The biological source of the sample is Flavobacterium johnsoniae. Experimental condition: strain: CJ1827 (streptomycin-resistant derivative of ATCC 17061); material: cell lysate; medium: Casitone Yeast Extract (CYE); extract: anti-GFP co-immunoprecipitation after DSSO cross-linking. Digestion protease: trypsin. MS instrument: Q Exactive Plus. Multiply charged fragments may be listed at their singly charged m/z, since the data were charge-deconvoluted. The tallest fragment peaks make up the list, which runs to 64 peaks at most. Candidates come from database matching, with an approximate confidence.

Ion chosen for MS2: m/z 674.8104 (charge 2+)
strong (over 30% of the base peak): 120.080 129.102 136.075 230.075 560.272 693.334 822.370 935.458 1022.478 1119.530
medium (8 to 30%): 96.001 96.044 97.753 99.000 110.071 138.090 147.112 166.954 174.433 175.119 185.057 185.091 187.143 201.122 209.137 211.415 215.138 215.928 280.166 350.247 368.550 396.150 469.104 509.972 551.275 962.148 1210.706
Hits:
1) DNPSLENQFER 0.99
Molecular formula: C56H85N17O22; Precursor error: +0.5 ppm; From protein: Alpha-2-macroglobulin family protein (SAMN05444388_103406, A0A1M5LCA2); Residues: 268-278; Measured neutral mass: 1347.606 Da; Order taken from the database: D1-N2, N7-E10
Fragment ions:
ion	m/z
y8	1022.478
y6	822.370
y9²⁺	560.272
y7	935.458
y9	1119.530
b2	230.075
imm(F)	120.080
y5	693.334
y1	175.119
internal PS	185.091
b4-H2O	396.150
y9-H2O²⁺	551.275
internal SL	201.122